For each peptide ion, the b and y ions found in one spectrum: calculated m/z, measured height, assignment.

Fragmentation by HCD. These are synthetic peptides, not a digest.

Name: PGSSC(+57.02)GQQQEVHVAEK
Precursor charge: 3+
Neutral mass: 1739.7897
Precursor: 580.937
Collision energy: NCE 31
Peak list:
147.113=72 (y(1))
155.081=44 (b(2))
242.114=28 (b(3))
276.155=17 (y(2))
292.164=17 (y(5)^2+)
329.146=17 (b(4))
347.193=72 (y(3))
446.261=39 (y(4))
489.176=33 (b(5))
583.320=67 (y(5))
648.275=39 (b(12)^2+)
674.256=50 (b(7))
682.388=39 (y(6))
697.810=28 (b(13)^2+)
706.833=22 (y(12)^2+)
733.328=33 (b(14)^2+)
750.349=50 (y(13)^2+)
793.865=33 (y(14)^2+)
797.849=56 (b(15)^2+)
802.315=33 (b(8))
811.431=100 (y(7))
822.376=83 (y(15)^2+)
939.489=44 (y(8))
1067.548=28 (y(9))

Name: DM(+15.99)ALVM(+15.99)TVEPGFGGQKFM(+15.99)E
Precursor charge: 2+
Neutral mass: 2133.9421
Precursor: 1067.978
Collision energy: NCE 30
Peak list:
263.070=43 (b(2))
295.096=16 (y(2))
334.107=100 (b(3))
442.164=7 (y(3))
447.191=54 (b(4))
546.259=27 (b(5))
570.259=13 (y(4))
693.295=11 (b(6))
755.339=7 (y(6))
794.342=7 (b(7))
795.352=5 (y(14)^2+)
812.361=17 (y(7))
893.411=6 (b(8))
959.429=5 (y(8))
1016.451=7 (y(9))
1022.453=6 (b(9))
1113.503=78 (y(10))
1242.546=14 (y(11))
1341.614=5 (y(12))
1442.662=5 (y(13))

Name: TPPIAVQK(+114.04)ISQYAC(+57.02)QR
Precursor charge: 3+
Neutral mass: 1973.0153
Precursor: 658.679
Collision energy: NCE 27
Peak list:
175.119=5 (y(1))
199.108=26 (b(2))
296.160=3 (b(3))
303.178=3 (y(2))
409.245=3 (b(4))
463.208=9 (y(3))
475.277=3 (b(8)^2+)
480.282=5 (b(5))
534.245=17 (y(4))
579.350=6 (b(6))
634.314=5 (y(9)^2+)
697.309=30 (y(5))
707.409=7 (b(7))
747.878=4 (y(11)^2+)
783.396=14 (y(12)^2+)
825.367=17 (y(6))
839.938=7 (y(13)^2+)
888.465=100 (y(14)^2+)
912.399=50 (y(7))
936.991=3 (y(15)^2+)
949.547=3 (b(8))
1025.483=16 (y(8))
1267.621=8 (y(9))
1395.680=6 (y(10))

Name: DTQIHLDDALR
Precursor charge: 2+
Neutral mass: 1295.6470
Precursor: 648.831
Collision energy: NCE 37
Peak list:
175.119=38 (y(1))
217.082=15 (b(2))
288.203=3 (y(2))
345.140=26 (b(3))
359.240=54 (y(3))
420.222=48 (y(7)^2+)
458.225=6 (b(4))
474.267=43 (y(4))
476.764=4 (y(8)^2+)
589.294=45 (y(5))
591.317=2 (y(10)^2+)
595.283=8 (b(5))
702.378=74 (y(6))
708.367=2 (b(6))
823.394=3 (b(7))
839.437=100 (y(7))
938.421=3 (b(8))
952.521=30 (y(8))
1080.580=4 (y(9))

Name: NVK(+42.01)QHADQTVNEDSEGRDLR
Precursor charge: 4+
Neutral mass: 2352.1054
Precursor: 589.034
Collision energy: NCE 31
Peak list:
175.119=7 (y(1))
214.119=16 (b(2))
288.203=100 (y(2))
308.680=5 (y(5)^2+)
384.224=6 (b(3))
403.230=1 (y(3))
416.717=21 (y(7)^2+)
474.231=9 (y(8)^2+)
532.760=2 (b(9)^2+)
538.752=5 (y(9)^2+)
595.773=44 (y(10)^2+)
614.617=17 (y(16)^3+)
645.308=19 (y(11)^2+)
657.303=2 (y(17)^3+)
695.831=16 (y(12)^2+)
714.005=94 (y(18)^3+)
747.028=12 (y(19)^3+)
759.861=16 (y(13)^2+)
817.374=16 (y(14)^2+)
832.427=5 (y(7))
835.406=2 (b(7))
852.893=24 (y(15)^2+)
921.422=28 (y(16)^2+)
985.452=1 (y(17)^2+)
1076.497=1 (y(9))

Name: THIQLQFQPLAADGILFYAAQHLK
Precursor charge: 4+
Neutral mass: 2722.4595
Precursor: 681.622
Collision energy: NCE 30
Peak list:
147.113=7 (y(1))
239.114=12 (b(2))
260.197=6 (y(2))
297.174=8 (b(5)^2+)
352.198=14 (b(3))
361.203=17 (b(6)^2+)
397.256=8 (y(3))
434.737=11 (b(7)^2+)
480.257=34 (b(4))
545.806=3 (y(9)^2+)
576.654=12 (y(16)^3+)
593.341=37 (b(5))
596.352=13 (y(5))
630.859=3 (y(11)^2+)
639.354=2 (b(11)^2+)
667.389=21 (y(6))
688.372=3 (y(12)^2+)
721.399=70 (b(6))
723.891=7 (y(13)^2+)
759.409=22 (y(14)^2+)
791.430=3 (y(21)^3+)
815.951=8 (y(15)^2+)
830.452=25 (y(7))
864.478=100 (y(16)^2+)
868.468=23 (b(7))
977.520=33 (y(8))
996.526=15 (b(8))
1090.604=35 (y(9))
1203.688=2 (y(10))
1260.710=11 (y(11))
1375.737=8 (y(12))
1446.774=8 (y(13))
1517.811=4 (y(14))

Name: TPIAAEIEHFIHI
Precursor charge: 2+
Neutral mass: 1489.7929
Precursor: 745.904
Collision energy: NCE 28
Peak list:
199.108=31 (b(2))
269.161=98 (y(2))
312.192=43 (b(3))
382.245=13 (y(3))
383.229=52 (b(4))
454.266=26 (b(5))
529.313=17 (y(4))
555.285=21 (b(10)^2+)
583.309=26 (b(6))
590.311=24 (y(10)^2+)
646.854=41 (y(11)^2+)
666.372=60 (y(5))
680.356=100 (b(12)^2+)
695.380=66 (y(12)^2+)
696.393=20 (b(7))
795.415=27 (y(6))
825.435=14 (b(8))
908.499=33 (y(7))
962.494=12 (b(9))
1037.542=46 (y(8))
1108.579=60 (y(9))
1109.563=52 (b(10))
1179.616=78 (y(10))
1222.647=66 (b(11))
1292.700=34 (y(11))

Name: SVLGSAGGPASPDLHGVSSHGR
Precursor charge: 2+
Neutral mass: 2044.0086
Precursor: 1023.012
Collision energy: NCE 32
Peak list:
175.119=6 (y(1))
187.108=17 (b(2))
232.140=11 (y(2))
300.192=4 (b(3))
357.213=4 (b(4))
369.199=10 (y(3))
444.245=4 (b(5))
456.231=9 (y(4))
543.263=31 (y(5))
581.292=14 (y(11)^2+)
624.808=10 (y(12)^2+)
629.325=4 (b(8))
642.332=8 (y(6))
699.353=51 (y(7))
708.853=30 (y(14)^2+)
737.363=19 (y(15)^2+)
765.874=26 (y(16)^2+)
797.415=3 (b(10))
801.393=20 (y(17)^2+)
836.412=38 (y(8))
844.909=15 (y(18)^2+)
873.419=29 (y(19)^2+)
884.447=5 (b(11))
929.961=42 (y(20)^2+)
949.496=51 (y(9))
979.496=3 (y(21)^2+)
1064.523=5 (y(10))
1096.527=2 (b(13))
1161.576=100 (y(11))
1248.608=37 (y(12))
1319.645=9 (y(13))
1346.670=9 (b(15))
1403.691=5 (b(16))
1416.698=43 (y(14))
1473.719=20 (y(15))
1502.760=4 (b(17))
1530.741=39 (y(16))
1589.792=3 (b(18))
1601.778=12 (y(17))
1688.810=8 (y(18))
1745.831=14 (y(19))
1813.883=3 (b(20))

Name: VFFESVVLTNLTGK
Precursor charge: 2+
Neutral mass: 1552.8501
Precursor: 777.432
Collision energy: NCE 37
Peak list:
147.113=7 (y(1))
204.134=23 (y(2))
247.144=100 (b(2))
305.182=52 (y(3))
394.213=14 (b(3))
418.266=25 (y(4))
523.255=4 (b(4))
532.309=33 (y(5))
610.287=3 (b(5))
633.357=56 (y(6))
746.441=49 (y(7))
845.509=52 (y(8))
944.578=14 (y(9))
1031.609=29 (y(10))
1160.652=13 (y(11))
1307.721=10 (y(12))